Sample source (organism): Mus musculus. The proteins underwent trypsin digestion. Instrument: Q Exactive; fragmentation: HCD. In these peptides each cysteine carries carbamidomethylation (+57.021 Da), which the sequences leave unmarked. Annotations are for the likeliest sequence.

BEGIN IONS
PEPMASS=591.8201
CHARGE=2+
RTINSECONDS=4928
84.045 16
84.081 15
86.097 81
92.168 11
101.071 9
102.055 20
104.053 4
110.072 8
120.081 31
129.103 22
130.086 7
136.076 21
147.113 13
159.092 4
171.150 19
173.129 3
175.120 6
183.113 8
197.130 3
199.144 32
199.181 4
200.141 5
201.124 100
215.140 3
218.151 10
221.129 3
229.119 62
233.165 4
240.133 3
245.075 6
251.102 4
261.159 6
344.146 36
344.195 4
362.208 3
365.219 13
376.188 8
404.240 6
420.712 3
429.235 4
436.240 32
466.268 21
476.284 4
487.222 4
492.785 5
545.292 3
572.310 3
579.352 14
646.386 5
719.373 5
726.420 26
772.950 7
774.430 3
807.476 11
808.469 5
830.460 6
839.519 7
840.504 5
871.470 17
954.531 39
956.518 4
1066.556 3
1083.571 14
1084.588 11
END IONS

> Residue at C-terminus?
K = lysine.

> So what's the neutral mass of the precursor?
Subtract 1.00728 from the m/z and multiply the result by 2: 1181.626 Da.

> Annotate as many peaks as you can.
Imm-E-H2O 84.045, Imm-K-NH3 84.081, Imm-L/I 86.097, Imm-E 102.055, Imm-F 120.081, y1-H2O 129.103, y1-NH3 130.086, y1 147.113, internal-LT-H2O 197.130, y2-H2O 200.141, a2 201.124, internal-LT 215.140, y2 218.151, b2 229.119, internal-LF-CO 233.165, internal-ED 245.075, internal-LF 261.159, b3 344.146, internal-FLT-H2O 344.195, internal-FLT 362.208, y3 365.219, internal-DLF 376.188, y4 466.268, y5 579.352, y6 726.420, y8 954.531, y9-NH3 1066.556, y9 1083.571

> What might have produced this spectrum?
1. VEDLFLTFAK: 90%

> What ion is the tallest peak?
The ion a2 accounts for m/z 201.124: the first 2 residues (VE), charge 1+, minus CO.